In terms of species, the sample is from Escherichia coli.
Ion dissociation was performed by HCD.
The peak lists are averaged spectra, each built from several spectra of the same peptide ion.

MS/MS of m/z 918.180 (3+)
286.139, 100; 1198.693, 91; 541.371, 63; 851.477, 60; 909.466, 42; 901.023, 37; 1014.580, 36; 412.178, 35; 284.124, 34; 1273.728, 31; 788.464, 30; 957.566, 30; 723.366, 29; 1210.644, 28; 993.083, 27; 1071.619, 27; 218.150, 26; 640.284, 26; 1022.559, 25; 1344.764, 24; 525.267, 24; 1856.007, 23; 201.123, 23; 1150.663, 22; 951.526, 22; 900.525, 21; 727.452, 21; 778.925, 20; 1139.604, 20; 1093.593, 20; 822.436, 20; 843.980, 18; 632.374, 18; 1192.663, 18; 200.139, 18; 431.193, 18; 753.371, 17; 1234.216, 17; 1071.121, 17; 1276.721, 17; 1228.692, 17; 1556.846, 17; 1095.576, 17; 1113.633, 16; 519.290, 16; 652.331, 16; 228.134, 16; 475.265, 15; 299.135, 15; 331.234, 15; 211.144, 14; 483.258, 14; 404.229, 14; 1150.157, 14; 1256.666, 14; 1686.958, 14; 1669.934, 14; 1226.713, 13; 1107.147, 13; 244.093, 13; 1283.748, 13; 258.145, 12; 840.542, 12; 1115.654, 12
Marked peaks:
mz,ion
200.139,y2-H2O+
201.123,b2+
218.150,y2+
284.124,int. PAD
404.229,y3+
412.178,int. PADQ
475.265,y4+
525.267,int. PADQI
843.980,y17++
851.477,y25+++
900.525,y18++
901.023,y18++ iso1
1014.580,y20++
1071.121,y21++
1071.619,y21++ iso1
1115.654,y10+
1192.663,y23++
1198.693,y11-H2O+
1273.728,y12+
1344.764,y13+
1669.934,y17-NH3+
1686.958,y17+
Interpretation: VTPADQIDIITGALAGTANKTLLAWAK (0.90)
Mods: none
Theoretical neutral mass: 2751.5171 Da
Matched intensity: 40%
Backbone bonds with an ion: 12 of 26
Protein match: Acetylglutamate kinase (argB, P0A6C8)
Location: 67-93
Taxon: Escherichia coli
Residues whose order the peaks leave open: V1-T2, P3-A4, D5-Q6, D8-I9, T11-L14, G16-T17, A18-L23, A26-K27
Further peaks fit a co-eluting peptide: ADVAPSNLAIVGRYVLSADIWPLLAK/3 at m/z 918.18, with b3+ 286.139, y3+ 331.234, y5+ 541.371, y6+ 727.452, y7+ 840.542, y10+ 1113.633, y11+ 1226.713